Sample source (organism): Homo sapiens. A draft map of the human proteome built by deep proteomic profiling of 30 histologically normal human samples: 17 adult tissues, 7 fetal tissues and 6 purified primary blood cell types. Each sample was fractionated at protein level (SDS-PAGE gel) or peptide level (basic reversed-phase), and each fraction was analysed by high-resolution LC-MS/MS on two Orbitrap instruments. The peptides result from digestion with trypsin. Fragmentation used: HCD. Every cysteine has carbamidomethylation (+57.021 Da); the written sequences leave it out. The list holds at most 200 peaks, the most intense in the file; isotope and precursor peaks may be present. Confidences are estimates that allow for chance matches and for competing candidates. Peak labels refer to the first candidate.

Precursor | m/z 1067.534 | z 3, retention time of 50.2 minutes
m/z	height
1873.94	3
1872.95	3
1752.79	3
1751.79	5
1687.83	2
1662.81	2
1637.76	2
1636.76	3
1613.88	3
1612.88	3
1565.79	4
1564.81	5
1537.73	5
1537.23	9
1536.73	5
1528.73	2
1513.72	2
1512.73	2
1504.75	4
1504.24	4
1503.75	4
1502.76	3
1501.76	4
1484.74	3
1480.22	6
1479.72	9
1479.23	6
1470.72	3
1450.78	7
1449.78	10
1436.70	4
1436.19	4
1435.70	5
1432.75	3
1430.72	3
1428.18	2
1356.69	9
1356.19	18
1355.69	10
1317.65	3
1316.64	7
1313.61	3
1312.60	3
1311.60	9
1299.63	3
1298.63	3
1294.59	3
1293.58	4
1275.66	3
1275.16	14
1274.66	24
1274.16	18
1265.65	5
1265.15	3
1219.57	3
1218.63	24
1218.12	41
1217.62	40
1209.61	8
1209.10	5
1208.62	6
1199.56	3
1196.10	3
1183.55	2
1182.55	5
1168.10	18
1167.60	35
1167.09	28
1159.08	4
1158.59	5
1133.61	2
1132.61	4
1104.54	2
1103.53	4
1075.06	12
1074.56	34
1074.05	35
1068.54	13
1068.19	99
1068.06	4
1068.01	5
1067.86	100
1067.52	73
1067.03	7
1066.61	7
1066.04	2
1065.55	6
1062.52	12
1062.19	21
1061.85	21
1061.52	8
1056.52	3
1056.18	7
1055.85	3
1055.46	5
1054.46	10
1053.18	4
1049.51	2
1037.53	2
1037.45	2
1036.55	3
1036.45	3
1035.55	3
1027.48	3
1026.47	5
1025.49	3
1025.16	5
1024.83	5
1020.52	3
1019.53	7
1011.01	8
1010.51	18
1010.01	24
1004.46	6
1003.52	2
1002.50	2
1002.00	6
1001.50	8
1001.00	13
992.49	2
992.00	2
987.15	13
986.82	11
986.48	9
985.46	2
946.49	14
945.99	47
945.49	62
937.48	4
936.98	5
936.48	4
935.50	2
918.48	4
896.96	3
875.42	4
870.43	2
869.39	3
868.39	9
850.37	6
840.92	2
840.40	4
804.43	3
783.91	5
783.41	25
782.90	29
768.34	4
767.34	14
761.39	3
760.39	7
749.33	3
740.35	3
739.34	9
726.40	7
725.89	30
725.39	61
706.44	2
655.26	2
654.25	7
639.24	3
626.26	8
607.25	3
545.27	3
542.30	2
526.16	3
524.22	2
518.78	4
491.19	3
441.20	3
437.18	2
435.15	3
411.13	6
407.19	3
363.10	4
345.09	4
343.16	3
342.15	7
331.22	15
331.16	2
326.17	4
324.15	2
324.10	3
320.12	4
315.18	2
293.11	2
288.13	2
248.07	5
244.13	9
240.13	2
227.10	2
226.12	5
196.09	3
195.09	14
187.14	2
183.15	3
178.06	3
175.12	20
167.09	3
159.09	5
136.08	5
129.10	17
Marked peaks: prec+++ iso1 1067.86, prec+++ iso2 1068.19, prec+++ 1067.52, y17++ 945.49, y13++ 725.39, y17++ iso1 945.99, y21++ iso1 1218.12, y21++ 1217.62, y19++ 1074.05, y20++ iso1 1167.60, y19++ iso1 1074.56, y13++ iso1 725.89, y14++ 782.90, y20++ 1167.09, y14++ iso1 783.41, y18++ 1010.01, y22++ iso1 1274.66, y21++ iso2 1218.63, prec-NH3+++ 1061.85, prec-NH3+++ iso1 1062.19, y1 175.12, y22++ 1274.16, y18++ iso1 1010.51, y23++ iso1 1356.19, y20++ iso2 1168.10, y2 331.22, y22++ iso2 1275.16, y17++ iso2 946.49, b6 767.34, y18-H2O++ 1001.00, y25+++ iso2 987.15, y19++ iso2 1075.06, prec-NH3+++ iso2 1062.52, y25+++ iso1 986.82, y13 1449.78, y23++ 1355.69, b8 1054.46, y23++ iso2 1356.69, b10 1311.60, y25++ iso1 1479.72, a6 739.34, y26++ iso1 1537.23, y25+++ 986.48, b2 244.13, b7 868.39, y18++ iso2 1011.01, y21-NH3++ iso1 1209.61, y18-H2O++ iso1 1001.50, a5 626.26, prec-H2O+++ 1061.52, y13 iso1 1450.78, b5 654.25, y13++ iso2 726.40, y8-NH3 1019.53, b7-H2O 850.37, y18-H2O++ iso2 1002.00, y21-H2O++ 1208.62, int. SCY 411.13, y25++ 1479.23, y19-NH3++ 1065.55, y25++ iso2 1480.22, y26++ iso2 1537.73, b8 iso1 1055.46, y14++ iso2 783.91, y14 1564.81, b9 1182.55, y26+++ 1024.83, y26++ 1536.73, y22-NH3++ 1265.65, y17-H2O++ iso1 936.98, y26+++ iso1 1025.16, b18++ 1026.47, imm. W 159.09, y21-NH3++ 1209.10, b2-H2O 226.12, y20-NH3++ 1158.59, imm. Y 136.08, int. SC 248.07, b14 1751.79, y17-H2O++ iso2 937.48, y20-NH3++ iso1 1159.08, y9-NH3 1132.61, y17-H2O++ 936.48, b6 iso1 768.34, b10-H2O 1293.58, y8++ 518.78, int. DSC-H2O 345.09, int. DSC 363.10, int. PLD 326.17, y7-NH3 918.48, y8-NH3 iso1 1020.52, y16++ 896.96, int. PLDD 441.20, y17-NH3 iso1 1873.94, b10-H2O iso1 1294.59, int. TWKE 545.27, b10 iso1 1312.60, b7 iso1 869.39, y6-NH3 804.43, int. DSCY 526.16, int. CY 324.10, b6-H2O 749.33, b8-H2O 1036.45, b13 1636.76, b4 491.19, y26+++ iso2 1025.49, y22-H2O++ 1265.15, b14 iso1 1752.79, y17-NH3 1872.95, a6 iso1 740.35, b10 iso2 1313.61, y13-NH3 1432.75, y22++ iso3 1275.66, y25-NH3++ 1470.72, b9 iso1 1183.55, y15-NH3 1662.81, b2-NH3 227.10, b3 331.16, int. TW 288.13, int. CYL 437.18, int. WK 315.18, int. SCYL 524.22, b13 iso1 1637.76, y9-NH3 iso1 1133.61, y7 935.50, y4-NH3 542.30, b5 iso1 655.26
Top hit: KDSCYLTWKEPLDDGGSVITNYVVERR
ID confidence: 99%
Mods: only the fixed ones; Molecular formula: C140H218N38O46S; Intensity explained: 84%; From protein: Titin (TTN, Q8WZ42); Residues: 18250-18276; Neutral mass: 3199.580 Da; Stretches of unproven order: L12-D13, G15-V18, N21-E25